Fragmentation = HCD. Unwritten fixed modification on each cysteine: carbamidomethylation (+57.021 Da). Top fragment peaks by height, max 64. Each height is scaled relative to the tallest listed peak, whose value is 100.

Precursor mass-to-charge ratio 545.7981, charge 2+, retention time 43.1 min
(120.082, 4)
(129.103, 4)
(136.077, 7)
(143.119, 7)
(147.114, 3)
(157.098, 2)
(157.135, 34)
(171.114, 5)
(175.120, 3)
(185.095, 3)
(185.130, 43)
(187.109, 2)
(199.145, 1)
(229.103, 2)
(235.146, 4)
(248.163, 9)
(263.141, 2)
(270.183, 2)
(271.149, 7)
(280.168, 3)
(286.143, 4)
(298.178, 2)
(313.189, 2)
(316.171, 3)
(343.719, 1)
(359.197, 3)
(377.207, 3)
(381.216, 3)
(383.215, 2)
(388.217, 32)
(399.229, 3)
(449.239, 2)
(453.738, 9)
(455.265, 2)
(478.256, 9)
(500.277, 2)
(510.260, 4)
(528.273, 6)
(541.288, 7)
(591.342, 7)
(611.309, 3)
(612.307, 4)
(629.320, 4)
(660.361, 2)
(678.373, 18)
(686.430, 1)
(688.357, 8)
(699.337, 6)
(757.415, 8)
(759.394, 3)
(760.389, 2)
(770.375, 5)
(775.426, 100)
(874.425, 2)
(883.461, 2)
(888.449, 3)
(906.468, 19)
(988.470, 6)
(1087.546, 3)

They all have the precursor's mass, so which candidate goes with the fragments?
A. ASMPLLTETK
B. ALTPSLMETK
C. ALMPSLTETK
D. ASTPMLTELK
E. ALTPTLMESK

(C)
Matching b and y ions: 5 for A, 6 for B, 12 for C, 1 for D and 4 for E.

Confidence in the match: firm
Identified fragments: 129.103 is y1-H2O | 147.114 is y1 | 157.098 is PS-CO internal | 157.135 is a2 | 185.095 is PS internal | 185.130 is b2 | 229.103 is MP internal | 248.163 is y2 | 280.168 is PSL-H2O internal | 298.178 is PSL internal | 316.171 is b3 | 359.197 is y3-H2O | 377.207 is y3 | 388.217 is y7^2 | 399.229 is PSLT internal | 453.738 is y8^2 | 478.256 is y4 | 528.273 is PSLTE internal | 591.342 is y5 | 629.320 is PSLTET internal | 660.361 is y6-H2O | 678.373 is y6 | 757.415 is y7-H2O | 775.426 is y7 | 906.468 is y8